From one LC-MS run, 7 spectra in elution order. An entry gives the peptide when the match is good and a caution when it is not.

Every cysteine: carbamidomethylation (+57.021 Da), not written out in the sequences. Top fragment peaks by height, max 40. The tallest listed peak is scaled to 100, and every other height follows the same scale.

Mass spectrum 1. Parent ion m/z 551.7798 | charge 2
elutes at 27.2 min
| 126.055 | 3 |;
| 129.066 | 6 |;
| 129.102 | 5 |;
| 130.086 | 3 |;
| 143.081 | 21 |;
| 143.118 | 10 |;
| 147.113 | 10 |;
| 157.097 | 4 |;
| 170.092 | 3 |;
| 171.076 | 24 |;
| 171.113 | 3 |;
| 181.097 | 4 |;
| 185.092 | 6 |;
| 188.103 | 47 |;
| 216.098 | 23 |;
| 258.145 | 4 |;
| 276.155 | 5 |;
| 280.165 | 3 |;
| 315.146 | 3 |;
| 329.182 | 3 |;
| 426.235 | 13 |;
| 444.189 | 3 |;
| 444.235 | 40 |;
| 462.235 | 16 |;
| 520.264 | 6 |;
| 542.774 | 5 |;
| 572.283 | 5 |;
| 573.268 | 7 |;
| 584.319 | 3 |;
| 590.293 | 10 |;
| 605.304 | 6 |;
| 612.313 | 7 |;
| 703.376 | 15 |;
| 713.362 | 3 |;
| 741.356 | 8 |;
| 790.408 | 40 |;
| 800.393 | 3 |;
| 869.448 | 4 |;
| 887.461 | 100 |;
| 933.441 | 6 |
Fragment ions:
m/z 147.113: y1 +K
m/z 276.155: y2 +E
m/z 462.235: y3 +W
m/z 590.293: y4 +Q
m/z 703.376: y5 +I
m/z 790.408: y6 +S
m/z 887.461: y7 +P
m/z 444.235: y7(2+)
m/z 216.098: b2 +NT
m/z 129.102: y1-H2O
m/z 130.086: y1-NH3
m/z 258.145: y2-H2O
m/z 572.283: y4-H2O
m/z 573.268: y4-NH3
m/z 869.448: y7-H2O
m/z 188.103: a2
m/z 542.774: prec-H2O(2+)
m/z 157.097: int(PS-CO)
m/z 185.092: int(PS)
m/z 315.146: int(QW)
m/z 329.182: int(SIQ)
m/z 426.235: int(PSIQ)
m/z 444.189: int(QWE)
m/z 612.313: int(PSIQW)
m/z 741.356: int(PSIQWE)
Candidate: NTPSIQWEK (prob. 99%)

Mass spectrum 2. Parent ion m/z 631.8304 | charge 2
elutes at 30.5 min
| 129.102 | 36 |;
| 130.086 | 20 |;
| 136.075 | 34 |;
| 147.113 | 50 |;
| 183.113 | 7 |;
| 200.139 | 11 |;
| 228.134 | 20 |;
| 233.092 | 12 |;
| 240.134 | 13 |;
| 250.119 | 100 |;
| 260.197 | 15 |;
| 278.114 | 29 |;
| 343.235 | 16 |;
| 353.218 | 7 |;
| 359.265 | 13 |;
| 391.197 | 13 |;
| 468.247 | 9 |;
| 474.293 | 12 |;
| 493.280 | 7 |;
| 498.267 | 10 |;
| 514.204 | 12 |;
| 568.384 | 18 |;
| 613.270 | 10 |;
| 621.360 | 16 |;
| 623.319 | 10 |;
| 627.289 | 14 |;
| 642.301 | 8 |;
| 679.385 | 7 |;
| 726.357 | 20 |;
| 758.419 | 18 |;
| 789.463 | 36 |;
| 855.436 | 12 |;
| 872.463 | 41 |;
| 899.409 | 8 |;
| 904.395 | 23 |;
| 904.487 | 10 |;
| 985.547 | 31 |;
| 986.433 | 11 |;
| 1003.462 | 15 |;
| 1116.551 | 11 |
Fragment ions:
m/z 147.113: y1 +K
m/z 260.197: y2 +L
m/z 359.265: y3 +V
m/z 474.293: y4 +D
m/z 621.360: y5 +F
m/z 758.419: y6 +H
m/z 872.463: y7 +N
m/z 985.547: y8 +I
m/z 493.280: y8(2+)
m/z 278.114: b2 +NY
m/z 391.197: b3 +I
m/z 642.301: b5 +NH
m/z 904.395: b7 +FD
m/z 1003.462: b8 +V
m/z 1116.551: b9 +L
m/z 129.102: y1-H2O
m/z 130.086: y1-NH3
m/z 855.436: y7-NH3
m/z 986.433: b8-NH3
m/z 250.119: a2
m/z 623.319: prec-NH3(2+)
m/z 200.139: int(IN-CO)
m/z 228.134: int(IN)
m/z 514.204: int(NHFD)
m/z 136.075: imm. Y
Candidate: NYINHFDVLK (prob. 99%)

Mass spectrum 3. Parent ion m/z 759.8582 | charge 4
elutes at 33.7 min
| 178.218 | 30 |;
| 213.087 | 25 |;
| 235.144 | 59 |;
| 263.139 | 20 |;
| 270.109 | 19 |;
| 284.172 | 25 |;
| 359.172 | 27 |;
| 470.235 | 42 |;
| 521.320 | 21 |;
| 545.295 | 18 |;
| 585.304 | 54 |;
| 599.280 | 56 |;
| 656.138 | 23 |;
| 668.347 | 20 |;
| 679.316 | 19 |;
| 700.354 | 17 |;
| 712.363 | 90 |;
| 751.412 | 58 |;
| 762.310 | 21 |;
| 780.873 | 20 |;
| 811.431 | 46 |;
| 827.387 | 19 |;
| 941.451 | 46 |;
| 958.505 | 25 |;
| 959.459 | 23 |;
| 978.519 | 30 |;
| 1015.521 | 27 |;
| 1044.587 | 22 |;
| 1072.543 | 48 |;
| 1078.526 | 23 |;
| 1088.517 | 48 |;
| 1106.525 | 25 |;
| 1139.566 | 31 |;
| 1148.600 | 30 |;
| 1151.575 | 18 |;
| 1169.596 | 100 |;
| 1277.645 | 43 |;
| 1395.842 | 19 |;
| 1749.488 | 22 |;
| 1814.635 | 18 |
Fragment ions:
m/z 284.172: y2 +HK
m/z 470.235: y4 +GE
m/z 599.280: y5 +E
m/z 712.363: y6 +I
m/z 811.431: y7 +V
m/z 958.505: y8 +F
m/z 1015.521: y9 +G
m/z 1072.543: y10 +G
m/z 1169.596: y11 +P
m/z 585.304: y11(2+)
m/z 780.873: y15(2+)
m/z 263.139: b2 +YV
m/z 959.459: b9
m/z 1106.525: b10 +F
m/z 1151.575: y11-H2O
m/z 359.172: b3-H2O
m/z 941.451: b9-H2O
m/z 1088.517: b10-H2O
m/z 679.316: b13-H2O(2+)
m/z 235.144: a2
m/z 1078.526: a10
m/z 213.087: int(PD)
m/z 270.109: int(PDG)
Candidate: YVNAIHSSSFPDGTYGGNPGGFVIEGEHK (prob. 90%)

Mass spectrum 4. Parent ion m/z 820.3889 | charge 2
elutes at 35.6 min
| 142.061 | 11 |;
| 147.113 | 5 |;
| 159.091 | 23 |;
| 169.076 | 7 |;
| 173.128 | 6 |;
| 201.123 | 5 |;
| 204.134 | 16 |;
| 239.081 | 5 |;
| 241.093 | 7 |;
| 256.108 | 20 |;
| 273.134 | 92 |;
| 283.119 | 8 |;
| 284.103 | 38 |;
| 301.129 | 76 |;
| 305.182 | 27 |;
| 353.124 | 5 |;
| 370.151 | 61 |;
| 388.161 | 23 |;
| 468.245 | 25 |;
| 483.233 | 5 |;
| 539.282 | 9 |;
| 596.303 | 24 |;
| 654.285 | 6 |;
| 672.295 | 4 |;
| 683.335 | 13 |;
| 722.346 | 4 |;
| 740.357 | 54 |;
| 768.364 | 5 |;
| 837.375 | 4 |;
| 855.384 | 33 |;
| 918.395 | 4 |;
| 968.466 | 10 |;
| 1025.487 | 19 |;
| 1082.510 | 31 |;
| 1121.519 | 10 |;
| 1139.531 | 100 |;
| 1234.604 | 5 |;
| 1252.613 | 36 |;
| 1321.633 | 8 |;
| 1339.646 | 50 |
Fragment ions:
m/z 147.113: y1 +K
m/z 204.134: y2 +G
m/z 305.182: y3 +T
m/z 468.245: y4 +Y
m/z 539.282: y5 +A
m/z 596.303: y6 +G
m/z 683.335: y7 +S
m/z 740.357: y8 +G
m/z 855.384: y9 +D
m/z 968.466: y10 +L
m/z 1025.487: y11 +G
m/z 1082.510: y12 +G
m/z 1139.531: y13 +G
m/z 1252.613: y14 +L
m/z 1339.646: y15 +S
m/z 301.129: b2 +NW
m/z 388.161: b3 +S
m/z 722.346: y8-H2O
m/z 837.375: y9-H2O
m/z 1121.519: y13-H2O
m/z 1234.604: y14-H2O
m/z 1321.633: y15-H2O
m/z 283.119: b2-H2O
m/z 284.103: b2-NH3
m/z 370.151: b3-H2O
m/z 483.233: b4-H2O
m/z 768.364: b8-NH3
m/z 273.134: a2
m/z 173.128: int(SL-CO)
m/z 201.123: int(SL)
m/z 159.091: imm. W
Candidate: NWSLGGGLDGSGAYTGK (prob. 99%)

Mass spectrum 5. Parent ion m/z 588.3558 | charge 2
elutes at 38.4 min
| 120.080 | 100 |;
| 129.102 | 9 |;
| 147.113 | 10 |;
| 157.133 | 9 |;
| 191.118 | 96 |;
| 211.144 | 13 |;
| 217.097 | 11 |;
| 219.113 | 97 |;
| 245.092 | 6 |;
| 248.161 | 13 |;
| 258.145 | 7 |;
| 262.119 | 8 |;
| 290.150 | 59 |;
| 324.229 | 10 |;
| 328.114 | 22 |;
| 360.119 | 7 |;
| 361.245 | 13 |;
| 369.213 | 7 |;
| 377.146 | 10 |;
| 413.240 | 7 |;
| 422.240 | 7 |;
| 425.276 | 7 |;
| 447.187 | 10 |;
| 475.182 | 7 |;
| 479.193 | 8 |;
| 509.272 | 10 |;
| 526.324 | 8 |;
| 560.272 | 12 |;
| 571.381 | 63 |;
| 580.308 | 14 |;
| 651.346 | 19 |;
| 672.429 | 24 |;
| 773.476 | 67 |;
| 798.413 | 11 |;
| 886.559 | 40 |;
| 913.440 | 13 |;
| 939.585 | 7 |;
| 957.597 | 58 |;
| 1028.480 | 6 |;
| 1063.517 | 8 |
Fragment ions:
m/z 147.113: y1 +K
m/z 248.161: y2 +T
m/z 361.245: y3 +I
m/z 571.381: y5 +PL
m/z 672.429: y6 +T
m/z 773.476: y7 +T
m/z 886.559: y8 +L
m/z 957.597: y9 +A
m/z 219.113: b2 +AF
m/z 290.150: b3 +A
m/z 129.102: y1-H2O
m/z 939.585: y9-H2O
m/z 191.118: a2
m/z 211.144: int(PL)
m/z 324.229: int(PLI)
m/z 413.240: int(LTTP)
m/z 425.276: int(TPLI)
m/z 120.080: imm. F
Candidate: AFALTTPLITK (prob. 99%)

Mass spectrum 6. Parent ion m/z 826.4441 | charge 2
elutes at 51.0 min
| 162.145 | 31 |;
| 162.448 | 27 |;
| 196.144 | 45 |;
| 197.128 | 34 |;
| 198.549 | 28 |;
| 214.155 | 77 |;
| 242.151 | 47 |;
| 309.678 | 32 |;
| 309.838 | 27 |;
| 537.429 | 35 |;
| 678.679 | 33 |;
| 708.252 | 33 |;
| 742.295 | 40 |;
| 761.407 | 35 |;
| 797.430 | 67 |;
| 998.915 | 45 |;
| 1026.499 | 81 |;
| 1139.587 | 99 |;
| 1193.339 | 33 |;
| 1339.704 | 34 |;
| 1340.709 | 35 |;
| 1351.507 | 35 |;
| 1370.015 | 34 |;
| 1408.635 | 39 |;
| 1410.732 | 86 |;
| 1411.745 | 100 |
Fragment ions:
m/z 797.430: y6
m/z 1026.499: y8 +ND
m/z 1139.587: y9 +L
m/z 1339.704: y11 +SI
m/z 1410.732: y12 +A
m/z 242.151: b2 +QI
m/z 214.155: a2
m/z 1340.709: y11 M+1
m/z 1411.745: y12 M+1
Candidate: QIASILNDIFTNFR (prob. 90%)

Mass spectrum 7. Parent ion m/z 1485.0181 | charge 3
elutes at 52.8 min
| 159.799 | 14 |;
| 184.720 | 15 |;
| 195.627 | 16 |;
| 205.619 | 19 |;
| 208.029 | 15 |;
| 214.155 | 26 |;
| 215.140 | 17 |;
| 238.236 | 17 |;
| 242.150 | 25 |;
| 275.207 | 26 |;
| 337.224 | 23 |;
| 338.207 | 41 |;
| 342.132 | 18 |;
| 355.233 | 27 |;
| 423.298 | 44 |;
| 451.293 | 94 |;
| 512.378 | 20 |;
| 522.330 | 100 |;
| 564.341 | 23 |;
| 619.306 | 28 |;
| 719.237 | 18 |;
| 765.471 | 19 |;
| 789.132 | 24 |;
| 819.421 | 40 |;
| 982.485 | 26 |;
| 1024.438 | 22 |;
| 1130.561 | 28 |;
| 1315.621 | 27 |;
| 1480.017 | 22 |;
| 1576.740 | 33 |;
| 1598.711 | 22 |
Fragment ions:
m/z 275.207: y2 +KK
m/z 619.306: y5 +NDD
m/z 819.421: y7 +SI
m/z 982.485: y8 +Y
m/z 1315.621: y11 +ADF
m/z 338.207: b3 +[Gln->pyro-Glu]-QIL
m/z 451.293: b4 +I
m/z 522.330: b5 +A
m/z 423.298: a4
m/z 215.140: int(IT)
Candidate: [Gln->pyro-Glu]-QILIAYITGATNGWDHNYDALTM[Oxidation]DSNPYADFYSINDDKK (prob. 60%)

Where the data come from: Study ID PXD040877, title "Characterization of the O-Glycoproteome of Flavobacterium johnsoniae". Source species: Flavobacterium johnsoniae UW101. Recorded for this sample: strain: UW101; extract: SDS-PAGE gel bands, trypsin digest. Digestion enzyme: trypsin. Note that the instrument was Orbitrap Fusion Lumos.